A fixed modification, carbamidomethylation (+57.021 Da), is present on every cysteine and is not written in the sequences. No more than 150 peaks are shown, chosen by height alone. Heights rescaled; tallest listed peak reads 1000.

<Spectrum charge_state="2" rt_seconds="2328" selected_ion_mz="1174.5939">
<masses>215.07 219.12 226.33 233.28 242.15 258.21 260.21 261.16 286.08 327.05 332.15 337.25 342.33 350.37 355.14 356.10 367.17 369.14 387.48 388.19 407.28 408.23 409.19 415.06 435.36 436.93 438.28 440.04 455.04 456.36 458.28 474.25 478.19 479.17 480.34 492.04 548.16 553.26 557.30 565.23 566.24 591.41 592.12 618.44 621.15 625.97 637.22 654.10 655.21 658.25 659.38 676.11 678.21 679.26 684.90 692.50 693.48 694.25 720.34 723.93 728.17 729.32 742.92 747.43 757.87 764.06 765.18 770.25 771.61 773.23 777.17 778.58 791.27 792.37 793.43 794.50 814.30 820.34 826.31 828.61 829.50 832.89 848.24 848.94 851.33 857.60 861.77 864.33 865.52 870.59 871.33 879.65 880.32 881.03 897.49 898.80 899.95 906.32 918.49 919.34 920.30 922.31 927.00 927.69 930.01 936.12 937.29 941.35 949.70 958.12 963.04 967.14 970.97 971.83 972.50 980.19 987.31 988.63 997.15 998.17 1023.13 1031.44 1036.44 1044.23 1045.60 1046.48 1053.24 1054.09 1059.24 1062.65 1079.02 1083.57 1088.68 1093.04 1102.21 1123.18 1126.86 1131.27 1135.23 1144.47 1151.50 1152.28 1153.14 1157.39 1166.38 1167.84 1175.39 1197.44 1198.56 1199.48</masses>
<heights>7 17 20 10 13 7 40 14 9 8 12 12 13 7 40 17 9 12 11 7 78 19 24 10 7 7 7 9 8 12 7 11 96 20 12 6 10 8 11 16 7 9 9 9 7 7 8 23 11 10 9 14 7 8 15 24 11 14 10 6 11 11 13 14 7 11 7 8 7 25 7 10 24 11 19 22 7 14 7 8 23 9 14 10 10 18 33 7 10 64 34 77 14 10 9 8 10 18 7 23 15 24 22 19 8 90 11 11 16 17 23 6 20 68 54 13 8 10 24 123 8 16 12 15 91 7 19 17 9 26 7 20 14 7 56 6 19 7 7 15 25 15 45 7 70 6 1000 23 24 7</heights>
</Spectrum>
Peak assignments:
260.21 → y2 +LK
407.28 → y3 +F
478.19 → y4 +A
591.41 → y5 +I
692.50 → y6 +T
793.43 → y7 +T
1151.50 → y11
226.33 → b2 +PK
355.14 → b3 +E
553.26 → b5 +PT
791.27 → b7 +TH
919.34 → b8 +Q
1197.44 → b10 +YD
879.65 → b16(2+)
936.12 → b17(2+) +I
242.15 → y2-H2O
918.49 → y9-NH3
337.25 → b3-H2O
637.22 → b6-NH3
773.23 → b7-H2O
327.05 → a3
1166.38 → p-NH3(2+)
408.23 → y3 M+1
479.17 → y4 M+1
693.48 → y6 M+1
792.37 → b7 M+1
920.30 → b8 M+1
Possible identities:
#1 PKEPTTHQYDTDAATTIAFLK	almost certain
Calculated monoisotopic mass: 2347.1696 Da
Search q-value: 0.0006
Taxon: Bacillus subtilis

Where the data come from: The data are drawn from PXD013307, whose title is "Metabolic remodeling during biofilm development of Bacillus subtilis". Biological source: Bacillus subtilis subsp. subtilis NCIB 3610 = ATCC 6051 = DSM 10. Recorded for this sample: strain: NCIB 3610; material: pellicle biofilm cells; time: 28 h. The digest was prepared with trypsin. MS/MS fragmentation: HCD. Fragments were measured at unit resolution, so match them within 0.5 m/z.